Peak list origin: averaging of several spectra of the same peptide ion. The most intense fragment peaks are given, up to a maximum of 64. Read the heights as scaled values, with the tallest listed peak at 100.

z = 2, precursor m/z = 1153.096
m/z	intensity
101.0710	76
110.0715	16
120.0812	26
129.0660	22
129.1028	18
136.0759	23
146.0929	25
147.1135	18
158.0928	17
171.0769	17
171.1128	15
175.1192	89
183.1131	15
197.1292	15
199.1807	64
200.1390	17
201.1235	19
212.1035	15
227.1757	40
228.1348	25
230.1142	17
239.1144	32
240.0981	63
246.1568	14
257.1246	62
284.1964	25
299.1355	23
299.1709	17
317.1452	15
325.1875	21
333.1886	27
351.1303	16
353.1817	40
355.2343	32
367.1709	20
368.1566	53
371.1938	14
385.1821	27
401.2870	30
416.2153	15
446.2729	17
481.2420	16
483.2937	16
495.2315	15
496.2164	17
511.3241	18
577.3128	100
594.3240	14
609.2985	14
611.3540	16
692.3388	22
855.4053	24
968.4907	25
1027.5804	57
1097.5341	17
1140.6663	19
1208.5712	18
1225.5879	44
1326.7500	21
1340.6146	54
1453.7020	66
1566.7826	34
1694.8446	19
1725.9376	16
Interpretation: LLQQQQIIDQELYDMLSAR [almost certain]
PTMs: none; Molecular formula: C100H165N27O33S; Monoisotopic mass: 2304.1784 Da; Bonds covered: 17 of 18; Protein: Penicillin-binding protein 1B (mrcB, P02919); Location: 379-397; Taxon: Escherichia coli; Residues the ladder does not order: none
Matched peaks:
175.12  y1 +R
246.16  y2 +A
333.19  y3 +S
446.27  y4 +L
577.31  y5 +M
692.34  y6 +D
855.41  y7 +Y
968.49  y8 +L
1097.53  y9 +E
1225.59  y10 +Q
1340.61  y11 +D
1453.70  y12 +I
1566.78  y13 +I
1694.84  y14 +Q
227.18  b2 +LL
355.23  b3 +Q
483.29  b4 +Q
611.35  b5 +Q
158.09  y1-17
1208.57  y10-17
594.32  b5-17
199.18  a2
183.11  internal LS-18
201.12  internal LS
257.12  internal QQ
353.18  internal QEL-18
371.19  internal QEL
385.18  internal QQQ
101.07  immonium Q
136.08  immonium Y

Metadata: Taxon: Escherichia coli. Fragmentation mode: HCD.